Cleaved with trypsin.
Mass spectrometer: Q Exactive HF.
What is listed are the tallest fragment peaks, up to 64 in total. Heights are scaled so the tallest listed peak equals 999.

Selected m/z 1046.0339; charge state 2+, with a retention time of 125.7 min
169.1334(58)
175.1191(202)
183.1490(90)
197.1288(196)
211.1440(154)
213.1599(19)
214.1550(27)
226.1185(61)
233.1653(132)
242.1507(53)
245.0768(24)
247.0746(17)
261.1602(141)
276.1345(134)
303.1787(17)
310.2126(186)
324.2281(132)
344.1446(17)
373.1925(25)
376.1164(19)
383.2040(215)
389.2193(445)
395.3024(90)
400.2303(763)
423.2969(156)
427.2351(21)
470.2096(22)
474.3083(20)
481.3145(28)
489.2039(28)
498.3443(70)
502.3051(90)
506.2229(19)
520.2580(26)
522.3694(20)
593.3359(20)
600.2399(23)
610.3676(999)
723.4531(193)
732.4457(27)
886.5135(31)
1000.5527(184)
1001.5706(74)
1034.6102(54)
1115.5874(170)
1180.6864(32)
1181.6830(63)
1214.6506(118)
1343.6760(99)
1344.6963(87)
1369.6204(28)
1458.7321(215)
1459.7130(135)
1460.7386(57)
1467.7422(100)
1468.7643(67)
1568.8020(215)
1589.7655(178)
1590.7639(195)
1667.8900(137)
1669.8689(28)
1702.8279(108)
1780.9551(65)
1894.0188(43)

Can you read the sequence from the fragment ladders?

The precursor, m/z 1046.0339 with charge state 2+, has neutral mass 2090.053 Da.

y-ion ladder, read starting at the C-terminus, from H2O plus a proton (19.018):
y1 175.1191: +156.1013 = R
y2 303.1787: +128.0596 = Q
y3 400.2303: +97.0516 = P
y5 610.3676: +210.1373 = a gap (could be L/I + P, in either order)
y6 723.4531: +113.0855 = L/I
y7 886.5135: +163.0604 = Y
y8 1000.5527: +114.0392 = N
y9 1115.5874: +115.0347 = D
y10 1214.6506: +99.0632 = V
y12 1458.7321: +244.0815 = a gap (could be D + E, or M(+15.99) + P, in either order)
y13 1589.7655: +131.0334 = M
End of the y ladder to MH+: 501.30 = a gap, left open

The b series goes from the N-terminus, and its starting value is a proton (1.007):
b2 261.1602: +260.1529 = a gap (could be F + L/I, in either order)
b3 389.2193: +128.0591 = Q
b4 502.3051: +113.0858 = L/I

What the steps support is [260.1529]QLM[244.0815]VDNYL[210.1373]PQR; they leave the rest open. Mass does not tell L from I, so L stands for either.

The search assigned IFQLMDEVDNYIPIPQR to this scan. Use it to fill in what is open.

260.1529 Da is IF, whose residues add up to 260.152.
244.0815 Da is DE, whose residues add up to 244.070.
210.1373 Da is PI, whose residues add up to 210.137.
Its calculated mass is 2090.051 Da, and the precursor gives 2090.053.

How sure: high
Annotation:
ion	m/z
y1	175.1191
int IP-CO	183.1490
int IP	211.1440
int QL-CO	214.1550
int PQ	226.1185
a2	233.1653
int QL	242.1507
int DE	245.0768
int MD	247.0746
b2	261.1602
int FQ	276.1345
y2	303.1787
int IPI	324.2281
int DEV	344.1446
int QLM	373.1925
int MDE	376.1164
y3-NH3	383.2040
b3	389.2193
y3	400.2303
a4	474.3083
int LMDE	489.2039
b4	502.3051
int DNYI	506.2229
int FQLM	520.2580
y5-NH3	593.3359
y5	610.3676
y6	723.4531
y7	886.5135
y8	1000.5527
y9	1115.5874
y10	1214.6506
y12	1458.7321
y13	1589.7655
y13 isotope	1590.7639
Probably co-isolated: VPIIVTGNDFSTLYAPLIR, charge 2, m/z 1045.09; its peaks: b2 197.1288, b3 310.2126, b4 423.2969, y4 498.3443, b5 522.3694, y6 732.4457